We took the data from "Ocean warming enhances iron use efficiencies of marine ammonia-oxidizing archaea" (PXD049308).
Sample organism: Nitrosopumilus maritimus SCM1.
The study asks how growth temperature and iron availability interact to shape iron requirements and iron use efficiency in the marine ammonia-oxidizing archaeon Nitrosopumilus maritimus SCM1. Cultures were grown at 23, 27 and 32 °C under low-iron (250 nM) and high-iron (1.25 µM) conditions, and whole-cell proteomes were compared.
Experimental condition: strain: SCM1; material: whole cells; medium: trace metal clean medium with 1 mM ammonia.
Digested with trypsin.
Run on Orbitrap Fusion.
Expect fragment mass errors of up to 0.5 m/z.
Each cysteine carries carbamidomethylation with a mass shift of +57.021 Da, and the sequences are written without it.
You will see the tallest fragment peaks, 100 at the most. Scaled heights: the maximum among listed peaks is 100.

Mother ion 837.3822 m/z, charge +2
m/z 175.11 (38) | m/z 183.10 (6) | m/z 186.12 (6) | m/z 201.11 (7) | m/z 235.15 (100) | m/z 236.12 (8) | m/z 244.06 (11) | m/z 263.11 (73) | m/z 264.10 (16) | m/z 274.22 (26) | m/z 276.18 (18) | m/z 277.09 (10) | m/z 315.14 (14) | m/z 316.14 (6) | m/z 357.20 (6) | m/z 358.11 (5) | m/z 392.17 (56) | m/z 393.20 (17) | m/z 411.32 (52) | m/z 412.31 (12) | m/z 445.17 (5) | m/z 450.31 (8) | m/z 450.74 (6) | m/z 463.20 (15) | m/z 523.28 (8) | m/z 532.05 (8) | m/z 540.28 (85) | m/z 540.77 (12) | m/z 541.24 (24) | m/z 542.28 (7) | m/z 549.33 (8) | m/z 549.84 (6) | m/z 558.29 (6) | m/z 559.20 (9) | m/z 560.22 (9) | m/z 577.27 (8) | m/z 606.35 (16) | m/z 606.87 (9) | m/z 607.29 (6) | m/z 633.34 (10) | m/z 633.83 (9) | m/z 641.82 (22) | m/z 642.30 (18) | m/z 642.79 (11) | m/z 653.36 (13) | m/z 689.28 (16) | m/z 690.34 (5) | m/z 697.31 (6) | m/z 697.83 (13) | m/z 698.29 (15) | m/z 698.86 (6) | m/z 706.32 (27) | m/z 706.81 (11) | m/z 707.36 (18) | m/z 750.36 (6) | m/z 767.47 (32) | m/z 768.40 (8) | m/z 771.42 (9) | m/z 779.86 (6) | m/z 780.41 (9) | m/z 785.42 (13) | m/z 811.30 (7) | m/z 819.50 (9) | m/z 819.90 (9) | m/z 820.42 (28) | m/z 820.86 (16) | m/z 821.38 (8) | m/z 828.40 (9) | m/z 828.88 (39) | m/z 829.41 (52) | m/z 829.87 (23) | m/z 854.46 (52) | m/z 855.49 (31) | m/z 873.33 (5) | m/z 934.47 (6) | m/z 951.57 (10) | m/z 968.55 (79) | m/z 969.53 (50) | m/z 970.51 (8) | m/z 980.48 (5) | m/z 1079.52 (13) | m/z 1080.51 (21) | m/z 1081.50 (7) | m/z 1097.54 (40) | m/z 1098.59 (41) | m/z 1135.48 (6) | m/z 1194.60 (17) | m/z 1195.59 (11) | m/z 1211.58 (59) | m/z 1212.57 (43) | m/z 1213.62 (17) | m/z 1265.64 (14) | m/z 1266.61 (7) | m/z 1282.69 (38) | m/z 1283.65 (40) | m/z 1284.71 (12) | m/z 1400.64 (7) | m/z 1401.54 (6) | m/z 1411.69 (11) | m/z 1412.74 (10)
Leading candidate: DFEANENSNIEHVR (very high, 99%)
Theoretical neutral mass: 1672.7441 Da; Error: +3.4 ppm; Share of listed intensity explained: 64%; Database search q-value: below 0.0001; Organism: Nitrosopumilus maritimus
Peak labels:
175.11 y1
235.15 a2
263.11 b2
274.22 y2
392.17 b3
393.20 b3 iso1
411.32 y3
412.31 y3 iso1
445.17 b4-H2O
463.20 b4
523.28 y4-NH3
540.28 y4
559.20 b5-H2O
577.27 b5
606.35 y10²⁺
641.82 y11²⁺
653.36 y5
689.28 b6-NH3
690.34 b6-NH3 iso1
697.31 y12-H2O²⁺
706.32 b6
767.47 y6
768.40 y6 iso1
779.86 y13²⁺
820.42 b7
828.40 precursor-H2O²⁺
854.46 y7
855.49 y7 iso1
968.55 y8
969.53 y8 iso1
1079.52 y9-H2O
1080.51 y9-NH3
1081.50 y9-NH3 iso1
1097.54 y9
1194.60 y10-NH3
1195.59 y10-NH3 iso1
1211.58 y10
1212.57 y10 iso1
1265.64 y11-NH3
1266.61 y11-NH3 iso1
1282.69 y11
1400.64 b12
1401.54 b12 iso1
1411.69 y12
1412.74 y12 iso1